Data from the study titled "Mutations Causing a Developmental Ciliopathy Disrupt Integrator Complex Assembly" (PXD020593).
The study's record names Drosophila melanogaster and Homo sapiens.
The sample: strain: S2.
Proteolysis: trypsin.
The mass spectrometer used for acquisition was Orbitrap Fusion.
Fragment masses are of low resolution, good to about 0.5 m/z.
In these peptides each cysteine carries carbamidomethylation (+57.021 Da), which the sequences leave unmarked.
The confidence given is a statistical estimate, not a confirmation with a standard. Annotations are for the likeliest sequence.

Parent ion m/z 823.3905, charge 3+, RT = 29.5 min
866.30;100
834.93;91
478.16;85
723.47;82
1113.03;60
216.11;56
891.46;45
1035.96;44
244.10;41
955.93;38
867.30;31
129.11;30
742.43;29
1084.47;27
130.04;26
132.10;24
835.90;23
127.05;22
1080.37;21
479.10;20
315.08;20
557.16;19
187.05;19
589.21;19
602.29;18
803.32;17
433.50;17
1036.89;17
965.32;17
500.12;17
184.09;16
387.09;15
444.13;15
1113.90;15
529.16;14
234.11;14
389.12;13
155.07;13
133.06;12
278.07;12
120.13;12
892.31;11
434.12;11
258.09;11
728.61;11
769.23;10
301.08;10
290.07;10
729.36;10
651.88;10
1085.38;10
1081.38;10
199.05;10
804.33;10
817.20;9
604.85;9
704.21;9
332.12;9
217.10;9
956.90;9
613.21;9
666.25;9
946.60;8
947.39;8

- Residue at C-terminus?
  K = lysine.

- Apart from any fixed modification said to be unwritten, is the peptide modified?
  None to report.

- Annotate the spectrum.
  216.11 is a2 or y2-H2O | 234.11 is y2 | 244.10 is b2 | 301.08 is b3 | 478.16 is y4 | 479.10 is y4 M+1 | 557.16 is b10^2 or y14^3 | 589.21 is y5-NH3 | 604.85 is y10^2 | 723.47 is y18^3 | 728.61 is y12^2 | 769.23 is y6 | 834.93 is y14^2 | 866.30 is y7 | 867.30 is y7 M+1 | 891.46 is y15^2 | 955.93 is y16^2 | 965.32 is y8 | 1035.96 is y17^2 | 1080.37 is y9 | 1081.38 is y9 M+1 | 1084.47 is y18^2 | 1113.03 is y19^2

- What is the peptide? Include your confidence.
  #1 GWGPCELPDTFKDVPYQPFSK (99%)

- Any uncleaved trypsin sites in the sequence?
  The missed-cleavage count is 1, with no cut after K12.

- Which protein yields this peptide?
  Eukaryotic translation initiation factor 3 subunit D-1 (eIF3d1, Q9VCK0, Drosophila melanogaster), residues 25 to 45.

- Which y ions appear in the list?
  y2, y4, y6, y7, y8, y9, y10, y12, y14, y15, y16, y17, y18 and y19.